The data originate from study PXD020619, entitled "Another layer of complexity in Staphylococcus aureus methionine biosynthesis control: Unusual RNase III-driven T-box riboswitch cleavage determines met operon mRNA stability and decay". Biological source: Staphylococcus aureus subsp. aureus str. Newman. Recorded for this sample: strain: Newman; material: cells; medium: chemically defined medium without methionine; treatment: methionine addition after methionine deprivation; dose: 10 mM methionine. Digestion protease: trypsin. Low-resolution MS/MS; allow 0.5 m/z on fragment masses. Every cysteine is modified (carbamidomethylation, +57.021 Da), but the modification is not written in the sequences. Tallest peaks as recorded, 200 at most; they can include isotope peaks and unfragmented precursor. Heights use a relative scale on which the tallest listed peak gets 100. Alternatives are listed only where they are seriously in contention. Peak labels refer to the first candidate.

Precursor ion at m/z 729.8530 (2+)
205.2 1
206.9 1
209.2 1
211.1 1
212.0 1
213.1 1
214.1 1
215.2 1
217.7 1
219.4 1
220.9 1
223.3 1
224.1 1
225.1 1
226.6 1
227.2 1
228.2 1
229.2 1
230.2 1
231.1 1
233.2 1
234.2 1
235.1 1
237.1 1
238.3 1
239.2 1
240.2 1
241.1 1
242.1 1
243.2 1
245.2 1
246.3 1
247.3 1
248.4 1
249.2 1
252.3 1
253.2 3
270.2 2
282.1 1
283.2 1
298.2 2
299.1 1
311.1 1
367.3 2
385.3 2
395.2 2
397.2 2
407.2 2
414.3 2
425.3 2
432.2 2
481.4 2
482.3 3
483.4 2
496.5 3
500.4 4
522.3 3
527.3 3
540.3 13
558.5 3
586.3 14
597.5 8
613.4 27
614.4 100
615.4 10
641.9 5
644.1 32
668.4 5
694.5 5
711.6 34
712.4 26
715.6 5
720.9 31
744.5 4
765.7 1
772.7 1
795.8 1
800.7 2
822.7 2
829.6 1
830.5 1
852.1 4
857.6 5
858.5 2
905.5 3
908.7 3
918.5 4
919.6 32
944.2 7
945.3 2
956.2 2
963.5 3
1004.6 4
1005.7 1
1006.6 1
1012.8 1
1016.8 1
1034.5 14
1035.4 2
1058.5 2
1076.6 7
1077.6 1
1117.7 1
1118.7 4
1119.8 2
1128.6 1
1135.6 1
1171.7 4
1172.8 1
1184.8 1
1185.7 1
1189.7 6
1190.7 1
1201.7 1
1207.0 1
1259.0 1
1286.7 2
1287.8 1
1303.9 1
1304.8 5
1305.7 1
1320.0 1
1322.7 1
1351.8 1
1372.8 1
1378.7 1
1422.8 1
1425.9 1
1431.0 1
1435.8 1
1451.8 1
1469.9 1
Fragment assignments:
b11-H2O 2+	644.1
y7	919.6
precursor-H2O 2+	720.9
y9 2+	586.3
y8	1034.5
b5	540.3
b9	1076.6
b10	1189.7
b11	1304.8
b8	963.5
b5-H2O	522.3
y2-NH3	253.2
y4	496.5
a4	397.2
b4-H2O	407.2
y8 isotope	1035.4
b10 isotope	1190.7
b9 isotope	1077.6
b11 isotope	1305.7
Peptide: GTEHDPYYLLDK[Label:13C(6)15N(2)] [0.99]
Elemental formula: C60[13C]6H95N13[15N]2O22 | Calculated monoisotopic mass: 1457.6918 Da | Precursor mass error: -0.2 ppm | Protein match: S-formylglutathione hydrolase (estA, A0A0H3KFB7)